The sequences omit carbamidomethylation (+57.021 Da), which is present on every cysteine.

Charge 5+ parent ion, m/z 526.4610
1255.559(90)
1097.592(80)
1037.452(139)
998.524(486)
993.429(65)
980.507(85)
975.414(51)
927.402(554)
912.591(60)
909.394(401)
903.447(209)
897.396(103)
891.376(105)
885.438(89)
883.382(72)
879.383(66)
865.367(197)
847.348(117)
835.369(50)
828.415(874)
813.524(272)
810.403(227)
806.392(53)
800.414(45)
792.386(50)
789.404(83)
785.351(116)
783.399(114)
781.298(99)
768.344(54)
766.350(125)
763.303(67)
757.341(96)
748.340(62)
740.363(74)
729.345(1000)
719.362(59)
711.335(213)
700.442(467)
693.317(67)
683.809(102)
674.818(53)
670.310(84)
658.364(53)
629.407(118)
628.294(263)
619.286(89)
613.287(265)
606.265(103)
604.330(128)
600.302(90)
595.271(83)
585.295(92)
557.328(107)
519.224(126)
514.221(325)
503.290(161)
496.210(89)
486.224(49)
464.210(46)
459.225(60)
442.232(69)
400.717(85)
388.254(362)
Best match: unknown

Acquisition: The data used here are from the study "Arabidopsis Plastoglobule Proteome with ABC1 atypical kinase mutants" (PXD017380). Origin (species): Arabidopsis thaliana. The sample: strain: Col-0; time: 2.5 weeks growth; medium: soil, 16 hour photoperiod. Proteolytic enzyme: trypsin. These spectra were measured on Q Exactive.